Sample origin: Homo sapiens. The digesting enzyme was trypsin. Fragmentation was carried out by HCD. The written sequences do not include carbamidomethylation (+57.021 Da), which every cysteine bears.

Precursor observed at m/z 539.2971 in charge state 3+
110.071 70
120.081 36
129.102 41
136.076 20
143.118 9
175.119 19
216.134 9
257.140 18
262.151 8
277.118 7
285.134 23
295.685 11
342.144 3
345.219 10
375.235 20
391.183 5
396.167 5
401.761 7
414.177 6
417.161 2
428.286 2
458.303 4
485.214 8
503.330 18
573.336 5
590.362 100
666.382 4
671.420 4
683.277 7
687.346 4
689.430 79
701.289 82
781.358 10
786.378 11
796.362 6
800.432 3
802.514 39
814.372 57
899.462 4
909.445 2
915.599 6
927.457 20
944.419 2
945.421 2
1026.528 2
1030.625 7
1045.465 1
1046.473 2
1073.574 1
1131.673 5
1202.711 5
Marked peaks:
mz,ion
175.119,y1 +R
262.151,y2 +S
375.235,y3 +I
503.330,y4 +K
590.362,y5 +S
295.685,y5++
689.430,y6 +V
345.219,y6++
802.514,y7 +L
401.761,y7++
915.599,y8 +I
458.303,y8++
1030.625,y9 +D
1131.673,y10 +T
1202.711,y11 +A
666.382,y12++ +E
285.134,b2 +HF
414.177,b3 +E
485.214,b4 +A
701.289,b6 +TD
814.372,b7 +I
927.457,b8 +L
1026.528,b9 +V
573.336,y5-NH3
671.420,y6-H2O
396.167,b3-H2O
683.277,b6-H2O
342.144,b6-H2O++
796.362,b7-H2O
909.445,b8-H2O
257.140,a2
786.378,a7
899.462,a8
216.134,internal SK
277.118,internal FE
417.161,internal EATD
428.286,internal LVSK
110.071,immonium H
120.081,immonium F
Candidate peptides: {"HFEATDILVSKISR": "99%"}
PTMs: none; Elemental formula: C72H118N20O22; Matched intensity: 88%; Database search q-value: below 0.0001; Protein match: Eukaryotic translation initiation factor 5B (EIF5B, O60841); Taxon: Homo sapiens; Precursor neutral mass: 1614.869 Da; Stretches of unproven order: H1-F2